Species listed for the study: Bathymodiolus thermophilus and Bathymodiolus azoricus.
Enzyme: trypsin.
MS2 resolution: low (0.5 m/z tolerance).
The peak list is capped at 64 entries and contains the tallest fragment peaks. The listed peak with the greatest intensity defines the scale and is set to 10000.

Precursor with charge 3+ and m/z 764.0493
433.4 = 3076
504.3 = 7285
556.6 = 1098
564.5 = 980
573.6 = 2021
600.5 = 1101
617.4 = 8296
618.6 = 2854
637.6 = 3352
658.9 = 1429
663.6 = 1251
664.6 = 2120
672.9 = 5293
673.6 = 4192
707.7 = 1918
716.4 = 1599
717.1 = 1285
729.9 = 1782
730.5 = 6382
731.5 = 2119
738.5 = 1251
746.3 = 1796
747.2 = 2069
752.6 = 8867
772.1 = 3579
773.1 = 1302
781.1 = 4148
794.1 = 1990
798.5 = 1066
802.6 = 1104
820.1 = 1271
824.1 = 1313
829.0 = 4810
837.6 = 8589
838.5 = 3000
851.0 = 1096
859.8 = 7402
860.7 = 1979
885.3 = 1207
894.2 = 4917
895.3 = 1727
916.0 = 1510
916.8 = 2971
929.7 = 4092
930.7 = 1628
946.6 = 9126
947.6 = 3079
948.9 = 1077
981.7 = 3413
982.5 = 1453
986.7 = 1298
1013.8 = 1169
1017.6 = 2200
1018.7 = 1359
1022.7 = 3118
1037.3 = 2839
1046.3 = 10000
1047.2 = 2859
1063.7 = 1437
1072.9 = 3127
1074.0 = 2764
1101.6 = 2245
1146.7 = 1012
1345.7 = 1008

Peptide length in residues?
21 amino acid residues.

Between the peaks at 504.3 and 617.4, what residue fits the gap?
Subtraction gives 113.1, which matches the residue mass of leucine or isoleucine (L/I) (113.1).

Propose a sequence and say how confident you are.
AQEMLNQSKDQASEIIANATK [0.99]

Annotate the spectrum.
[(433.4, "y4"), (504.3, "y5"), (617.4, "y6"), (730.5, "y7"), (946.6, "y9"), (1017.6, "y10"), (738.5, "y14++"), (802.6, "y15++"), (859.8, "y16++"), (916.0, "y17++"), (981.7, "y18++"), (1046.3, "y19++"), (637.6, "b11++"), (672.9, "b12++"), (716.4, "b13++"), (781.1, "b14++"), (837.6, "b15++"), (894.2, "b16++"), (929.7, "b17++"), (986.7, "b18++"), (1072.9, "b20++"), (1037.3, "y19-H2O++"), (1063.7, "b20-H2O++"), (564.5, "b10-H2O++ or y11-H2O++"), (573.6, "y11++ or b10++"), (618.6, "y6 M+1"), (731.5, "y7 M+1"), (947.6, "y9 M+1"), (1018.7, "y10 M+1")]

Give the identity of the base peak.
That peak, m/z 1046.3, is y19++: the last 19 residues (EMLNQSKDQASEIIANATK), charge 2+.